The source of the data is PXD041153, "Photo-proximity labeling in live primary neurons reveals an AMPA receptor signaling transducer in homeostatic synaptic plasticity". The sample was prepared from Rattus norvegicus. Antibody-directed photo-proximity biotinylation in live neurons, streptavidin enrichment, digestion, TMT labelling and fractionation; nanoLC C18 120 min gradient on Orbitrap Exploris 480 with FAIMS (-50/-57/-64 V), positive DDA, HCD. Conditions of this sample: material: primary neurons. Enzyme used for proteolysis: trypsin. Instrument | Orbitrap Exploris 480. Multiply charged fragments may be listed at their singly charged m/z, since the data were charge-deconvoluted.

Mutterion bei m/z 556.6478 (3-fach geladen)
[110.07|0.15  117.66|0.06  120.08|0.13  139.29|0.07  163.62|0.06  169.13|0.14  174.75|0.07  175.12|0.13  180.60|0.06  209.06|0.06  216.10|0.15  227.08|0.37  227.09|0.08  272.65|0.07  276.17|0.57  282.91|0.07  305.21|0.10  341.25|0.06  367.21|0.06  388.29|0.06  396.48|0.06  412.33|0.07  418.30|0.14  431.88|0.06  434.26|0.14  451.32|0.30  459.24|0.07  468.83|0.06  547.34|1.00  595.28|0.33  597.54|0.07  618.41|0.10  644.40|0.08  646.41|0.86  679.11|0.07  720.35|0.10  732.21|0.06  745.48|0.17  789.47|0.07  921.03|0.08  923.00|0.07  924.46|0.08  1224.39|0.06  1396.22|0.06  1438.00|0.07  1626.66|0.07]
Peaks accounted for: y1+ +R (175.12), y2+ +T (276.17), y5+ +GFD (595.28), b1+ +(+304.21)-E (434.26), b2+ +L (547.34), b3+ +V (646.41), b4+ +V (745.48), a3+ (618.41), int. TN (216.10), imm(F) (120.08), tag ion (305.21)
Ranked matches:
* (+304.21)-ELVVTNLGFDTR - very high
Modified residues: a TMTpro tag on the N-terminus
Chemical formula: C68[13C]7H123N17[15N]2O23
Calculated mass: 1666.9215 Da
Share of listed intensity explained: 54%
Bond coverage: 7 of 11
From protein: ATP-dependent 6-phosphofructokinase, platelet type (Pfkp, P47860)
Location: 290-301
Species: Rattus norvegicus
Residues whose order the peaks leave open: T5-L7, G8-D10